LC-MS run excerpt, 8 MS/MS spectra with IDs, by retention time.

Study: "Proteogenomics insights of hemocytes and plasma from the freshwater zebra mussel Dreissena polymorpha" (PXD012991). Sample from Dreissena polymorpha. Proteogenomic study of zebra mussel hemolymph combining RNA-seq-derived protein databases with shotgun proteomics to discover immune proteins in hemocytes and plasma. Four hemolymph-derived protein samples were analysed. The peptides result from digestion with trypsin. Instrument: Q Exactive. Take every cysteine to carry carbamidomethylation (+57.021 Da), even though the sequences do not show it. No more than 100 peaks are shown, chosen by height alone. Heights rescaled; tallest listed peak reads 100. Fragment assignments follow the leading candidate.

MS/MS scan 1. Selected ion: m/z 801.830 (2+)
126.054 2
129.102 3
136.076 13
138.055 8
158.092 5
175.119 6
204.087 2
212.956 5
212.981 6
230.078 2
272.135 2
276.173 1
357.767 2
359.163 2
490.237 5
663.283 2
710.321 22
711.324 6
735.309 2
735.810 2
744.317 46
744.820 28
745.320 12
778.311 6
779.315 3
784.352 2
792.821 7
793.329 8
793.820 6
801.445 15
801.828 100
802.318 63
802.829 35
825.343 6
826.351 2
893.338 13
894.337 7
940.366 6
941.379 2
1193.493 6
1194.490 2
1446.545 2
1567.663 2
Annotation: 175.12 y1+; 490.24 y6+; 710.32 y8+; 825.34 y9+; 744.32 y16++; 230.08 b3+; 663.28 b7+; 778.31 b8+; 893.34 b9+; 158.09 y1-NH3+; 272.14 y3-NH3+; 359.16 y4-NH3+; 1193.49 y13-NH3+; 735.31 y16-H2O++; 792.82 precursor-H2O++; 801.83 precursor++; 136.08 imm(Y); 711.32 y8+ isotope; 735.81 y16-H2O++ isotope; 744.82 y16++ isotope; 745.32 y16++ 2nd isotope; 779.32 b8+ isotope; 793.33 precursor-H2O++ isotope; 826.35 y9+ isotope; 894.34 b9+ isotope; 1194.49 y13-NH3+ isotope
ID: DGGYGGRDDGYGGSGGR (0.90)
Residues the ladder does not order: Y4-R7, G10-Y11, G12-G16

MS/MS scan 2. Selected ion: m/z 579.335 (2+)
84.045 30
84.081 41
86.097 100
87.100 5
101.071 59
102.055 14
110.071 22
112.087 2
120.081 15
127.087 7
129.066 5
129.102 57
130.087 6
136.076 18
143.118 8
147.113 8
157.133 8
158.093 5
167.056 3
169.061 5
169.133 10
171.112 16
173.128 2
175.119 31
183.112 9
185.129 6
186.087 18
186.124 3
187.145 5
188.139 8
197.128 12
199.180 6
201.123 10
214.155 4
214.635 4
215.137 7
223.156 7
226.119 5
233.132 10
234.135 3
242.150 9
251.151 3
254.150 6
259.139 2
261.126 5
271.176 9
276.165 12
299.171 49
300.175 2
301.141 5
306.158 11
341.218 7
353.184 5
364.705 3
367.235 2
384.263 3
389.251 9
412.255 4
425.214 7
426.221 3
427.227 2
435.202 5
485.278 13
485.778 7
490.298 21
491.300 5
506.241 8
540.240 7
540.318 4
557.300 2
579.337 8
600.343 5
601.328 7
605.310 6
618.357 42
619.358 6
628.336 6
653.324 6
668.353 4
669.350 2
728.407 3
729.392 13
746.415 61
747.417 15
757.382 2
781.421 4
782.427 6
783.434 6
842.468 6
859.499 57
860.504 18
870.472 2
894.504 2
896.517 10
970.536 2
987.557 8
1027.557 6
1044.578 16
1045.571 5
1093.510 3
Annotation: 175.12 y1+; 276.17 y2+; 389.25 y3+; 490.30 y4+; 618.36 y5+; 746.42 y6+; 859.50 y7+; 987.56 y8+; 1044.58 y9+; 171.11 b2+; 299.17 b3+; 412.26 b4+; 540.32 b5+; 158.09 y1-NH3+; 259.14 y2-NH3+; 600.34 y5-H2O+; 601.33 y5-NH3+; 728.41 y6-H2O+; 729.39 y6-NH3+; 364.71 y6-H2O++; 842.47 y7-NH3+; 970.54 y8-NH3+; 485.28 y8-H2O++; 1027.56 y9-NH3+; 143.12 a2+; 271.18 a3+; 384.26 a4+; 579.34 precursor++; 186.09 int(GQ); 187.15 int(TL-CO); 197.13 int(TL-H2O); 214.16 int(QL-CO); 215.14 int(TL); 242.15 int(QL); 427.23 int(GQLQ); 84.05 imm(Q-NH3); 86.10 imm(L/I); 101.07 imm(Q); 112.09 imm(R-NH3); 87.10 imm(L/I) isotope; 300.18 b3+ isotope; 485.78 y8-H2O++ isotope; 491.30 y4+ isotope; 619.36 y5+ isotope; 747.42 y6+ isotope; 860.50 y7+ isotope
ID: LGQLQQTLTR (0.99)
Residues the ladder does not order: none

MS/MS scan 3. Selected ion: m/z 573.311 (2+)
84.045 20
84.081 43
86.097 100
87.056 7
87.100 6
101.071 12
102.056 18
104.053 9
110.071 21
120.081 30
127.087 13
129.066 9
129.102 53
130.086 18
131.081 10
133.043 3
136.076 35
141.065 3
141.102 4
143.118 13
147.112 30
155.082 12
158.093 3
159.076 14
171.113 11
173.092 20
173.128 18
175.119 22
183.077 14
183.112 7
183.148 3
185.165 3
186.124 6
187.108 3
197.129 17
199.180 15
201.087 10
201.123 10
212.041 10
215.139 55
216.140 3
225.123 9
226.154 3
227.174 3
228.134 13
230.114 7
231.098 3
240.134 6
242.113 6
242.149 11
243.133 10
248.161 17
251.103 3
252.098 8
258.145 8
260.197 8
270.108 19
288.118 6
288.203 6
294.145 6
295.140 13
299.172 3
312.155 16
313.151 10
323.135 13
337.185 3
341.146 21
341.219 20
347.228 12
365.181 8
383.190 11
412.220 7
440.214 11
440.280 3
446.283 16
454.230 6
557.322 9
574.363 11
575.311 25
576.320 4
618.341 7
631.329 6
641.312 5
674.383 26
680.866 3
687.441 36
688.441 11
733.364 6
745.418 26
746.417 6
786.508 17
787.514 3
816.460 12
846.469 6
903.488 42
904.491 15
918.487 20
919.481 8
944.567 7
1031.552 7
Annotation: 175.12 y1+; 288.20 y2+; 575.31 y5+; 674.38 y6+; 745.42 y7+; 816.46 y8+; 903.49 y9+; 243.13 b2+; 158.09 y1-NH3+; 225.12 b2-H2O+; 312.16 b3-H2O+; 383.19 b4-H2O+; 454.23 b5-H2O+; 102.06 a1+; 215.14 a2+; 230.11 int(SAA); 242.15 int(AAV); 84.05 imm(E-H2O); 86.10 imm(L/I); 87.10 imm(L/I) isotope; 216.14 a2+ isotope; 576.32 y5+ isotope; 746.42 y7+ isotope; 904.49 y9+ isotope
ID: EISAAVESAIR (0.99)
Residues the ladder does not order: E1-I2, E7-A9
Probably mixed in: EASAVLQVVTK (2+), giving 147.11 y1+; 201.09 b2+; 248.16 y2+; 288.12 b3+; 347.23 y3+; 687.44 y6+; 786.51 y7+

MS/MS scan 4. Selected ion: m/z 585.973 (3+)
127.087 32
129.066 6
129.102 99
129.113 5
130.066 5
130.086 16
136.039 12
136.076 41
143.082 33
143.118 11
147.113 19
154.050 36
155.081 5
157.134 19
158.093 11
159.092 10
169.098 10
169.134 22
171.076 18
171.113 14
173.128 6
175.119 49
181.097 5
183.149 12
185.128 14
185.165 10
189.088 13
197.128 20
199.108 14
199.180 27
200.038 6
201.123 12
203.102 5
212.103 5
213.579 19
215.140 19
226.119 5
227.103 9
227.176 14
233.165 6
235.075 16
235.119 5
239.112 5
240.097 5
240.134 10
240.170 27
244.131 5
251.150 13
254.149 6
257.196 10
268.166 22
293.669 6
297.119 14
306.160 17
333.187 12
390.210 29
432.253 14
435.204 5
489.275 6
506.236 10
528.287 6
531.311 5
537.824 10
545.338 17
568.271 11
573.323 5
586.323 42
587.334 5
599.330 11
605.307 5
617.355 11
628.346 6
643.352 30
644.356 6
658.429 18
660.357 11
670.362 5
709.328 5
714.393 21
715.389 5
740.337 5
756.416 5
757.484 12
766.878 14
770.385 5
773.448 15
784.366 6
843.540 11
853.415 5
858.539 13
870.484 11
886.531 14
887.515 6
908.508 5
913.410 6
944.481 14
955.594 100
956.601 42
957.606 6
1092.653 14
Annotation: 175.12 y1+; 333.19 y3+; 390.21 y4+; 489.28 y5+; 293.67 y6++; 643.35 y7+; 714.39 y8+; 944.48 y10+; 143.08 b2+; 670.36 b7+; 158.09 y1-NH3+; 129.11 imm(R); 644.36 y7+ isotope
ID: AAAPVIM(+15.99)AATEAGPVGGTR (0.99)
Residues the ladder does not order: A3-M7, T10-E11, G17-T18

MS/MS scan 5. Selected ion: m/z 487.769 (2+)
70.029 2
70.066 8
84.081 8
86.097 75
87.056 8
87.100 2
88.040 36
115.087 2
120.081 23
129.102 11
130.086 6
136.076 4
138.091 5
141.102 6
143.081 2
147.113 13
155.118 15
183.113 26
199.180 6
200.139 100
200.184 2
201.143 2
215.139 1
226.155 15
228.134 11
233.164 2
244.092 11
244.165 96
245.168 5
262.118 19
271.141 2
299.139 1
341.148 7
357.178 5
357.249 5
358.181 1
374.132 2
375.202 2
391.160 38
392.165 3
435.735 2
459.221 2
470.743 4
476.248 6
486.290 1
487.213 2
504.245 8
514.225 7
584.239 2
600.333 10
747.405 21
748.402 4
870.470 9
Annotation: 147.11 y1+; 244.17 y2+; 357.25 y3+; 600.33 y5+; 747.41 y6+; 228.13 b2+; 375.20 b3+; 129.10 y1-H2O+; 130.09 y1-NH3+; 226.16 y2-H2O+; 87.06 a1+; 200.14 a2+; 244.09 int(NE); 262.12 int(FN); 357.18 int(NEI); 391.16 int(FNE); 504.25 int(LFNE); 70.07 imm(P); 84.08 imm(K-NH3); 86.10 imm(L/I); 120.08 imm(F); 87.10 imm(L/I) isotope; 201.14 a2+ isotope; 245.17 y2+ isotope; 358.18 int(NEI) isotope; 392.17 int(FNE) isotope; 748.40 y6+ isotope
ID: NLFNEIPK (0.99)
Residues the ladder does not order: N1-L2, N4-E5

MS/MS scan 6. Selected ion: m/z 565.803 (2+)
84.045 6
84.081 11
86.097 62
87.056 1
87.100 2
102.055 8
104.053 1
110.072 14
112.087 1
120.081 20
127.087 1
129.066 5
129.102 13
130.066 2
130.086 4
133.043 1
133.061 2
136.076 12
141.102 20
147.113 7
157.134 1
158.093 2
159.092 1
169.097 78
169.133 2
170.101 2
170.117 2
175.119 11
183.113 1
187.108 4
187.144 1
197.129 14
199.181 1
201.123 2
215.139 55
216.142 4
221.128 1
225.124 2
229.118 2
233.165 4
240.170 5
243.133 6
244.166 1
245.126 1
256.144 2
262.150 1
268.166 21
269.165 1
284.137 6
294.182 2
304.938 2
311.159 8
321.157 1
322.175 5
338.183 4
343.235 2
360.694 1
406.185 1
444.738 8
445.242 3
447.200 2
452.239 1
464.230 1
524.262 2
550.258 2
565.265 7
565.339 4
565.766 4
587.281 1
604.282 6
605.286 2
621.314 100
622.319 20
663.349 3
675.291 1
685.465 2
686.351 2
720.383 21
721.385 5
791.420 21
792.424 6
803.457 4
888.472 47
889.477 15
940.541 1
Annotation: 175.12 y1+; 338.18 y2+; 524.26 y3+; 621.31 y4+; 311.16 y4++; 720.38 y5+; 360.69 y5++; 791.42 y6+; 888.47 y7+; 444.74 y7++; 243.13 b2+; 158.09 y1-NH3+; 321.16 y2-NH3+; 604.28 y4-NH3+; 225.12 b2-H2O+; 322.18 b3-H2O+; 102.06 a1+; 215.14 a2+; 141.10 int(PA-CO); 169.10 int(PA); 169.13 int(VP-CO); 197.13 int(VP); 256.14 int(PW-CO); 268.17 int(PAV); 284.14 int(PW); 447.20 int(PWY); 84.05 imm(E-H2O); 86.10 imm(L/I); 112.09 imm(R-NH3); 136.08 imm(Y); 159.09 imm(W); 87.10 imm(L/I) isotope; 170.10 int(PA) isotope; 216.14 a2+ isotope; 445.24 y7++ isotope; 605.29 y4-NH3+ isotope; 622.32 y4+ isotope; 721.39 y5+ isotope; 792.42 y6+ isotope; 889.48 y7+ isotope
ID: EIPAVPWYR (0.99)
Residues the ladder does not order: E1-I2

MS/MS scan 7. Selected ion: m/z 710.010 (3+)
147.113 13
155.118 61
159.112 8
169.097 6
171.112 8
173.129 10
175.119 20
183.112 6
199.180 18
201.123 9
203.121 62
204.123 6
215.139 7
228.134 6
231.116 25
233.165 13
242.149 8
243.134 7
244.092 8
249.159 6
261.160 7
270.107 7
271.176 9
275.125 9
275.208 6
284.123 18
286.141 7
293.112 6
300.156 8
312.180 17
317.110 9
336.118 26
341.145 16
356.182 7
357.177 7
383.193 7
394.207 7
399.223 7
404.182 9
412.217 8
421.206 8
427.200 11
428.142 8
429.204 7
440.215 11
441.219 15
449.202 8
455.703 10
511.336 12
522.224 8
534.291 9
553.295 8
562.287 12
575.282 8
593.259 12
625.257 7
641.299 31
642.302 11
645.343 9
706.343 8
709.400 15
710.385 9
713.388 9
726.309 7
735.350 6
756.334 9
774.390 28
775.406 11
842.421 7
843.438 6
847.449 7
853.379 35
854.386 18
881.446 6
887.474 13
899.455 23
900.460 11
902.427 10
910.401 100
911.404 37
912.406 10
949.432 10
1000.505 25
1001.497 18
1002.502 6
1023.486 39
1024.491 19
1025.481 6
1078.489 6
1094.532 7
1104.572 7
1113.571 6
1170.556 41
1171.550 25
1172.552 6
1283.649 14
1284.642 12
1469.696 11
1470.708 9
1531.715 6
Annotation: 147.11 y1+; 522.22 y4+; 593.26 y5+; 706.34 y6+; 949.43 y8+; 275.13 b2+; 231.12 b4++; 645.34 b6+; 774.39 b7+; 887.47 b8+; 356.18 b3-H2O+
ID: HHVSIAEIYENELADMEK (0.90)
Residues the ladder does not order: V3-S4, I5-A6, Y9-E10, N11-E12, D15-E17
Probably mixed in: VMAGGLEGEIFLGPDAEEHR (3+), giving 175.12 y1+; 312.18 y2+; 441.22 y3+; 641.30 y5+; 853.38 y7+; 910.40 y8+; 1023.49 y9+; 1170.56 y10+; 1469.70 y13+

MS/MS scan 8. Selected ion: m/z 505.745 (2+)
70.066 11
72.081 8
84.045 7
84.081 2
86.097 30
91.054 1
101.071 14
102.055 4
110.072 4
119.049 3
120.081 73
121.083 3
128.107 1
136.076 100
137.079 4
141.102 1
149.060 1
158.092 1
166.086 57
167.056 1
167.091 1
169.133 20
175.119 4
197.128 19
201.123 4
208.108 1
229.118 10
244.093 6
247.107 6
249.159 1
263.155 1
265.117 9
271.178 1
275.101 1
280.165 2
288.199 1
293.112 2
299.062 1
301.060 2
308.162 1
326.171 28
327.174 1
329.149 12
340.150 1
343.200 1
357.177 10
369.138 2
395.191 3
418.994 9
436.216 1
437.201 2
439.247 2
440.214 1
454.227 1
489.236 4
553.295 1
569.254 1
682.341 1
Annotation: 166.09 y1+; 329.15 y2+; 229.12 b2+; 357.18 b3+; 454.23 b4+; 553.30 b5+; 682.34 b6+; 340.15 b3-NH3+; 436.22 b4-H2O+; 437.20 b4-NH3+; 201.12 a2+; 169.13 int(PV-CO); 197.13 int(PV); 244.09 int(DQ); 265.12 int(EY-CO); 275.10 int(EY-H2O); 293.11 int(EY); 308.16 int(PVE-H2O); 326.17 int(PVE); 440.21 int(DQPV); 489.24 int(PVEY); 70.07 imm(P); 72.08 imm(V); 84.05 imm(E-H2O); 86.10 imm(L/I); 101.07 imm(Q); 102.06 imm(E); 120.08 imm(F); 136.08 imm(Y); 121.08 imm(F) isotope; 137.08 imm(Y) isotope; 167.09 y1+ isotope; 327.17 int(PVE) isotope
ID: IDQPVEYF (0.99)
Residues the ladder does not order: I1-D2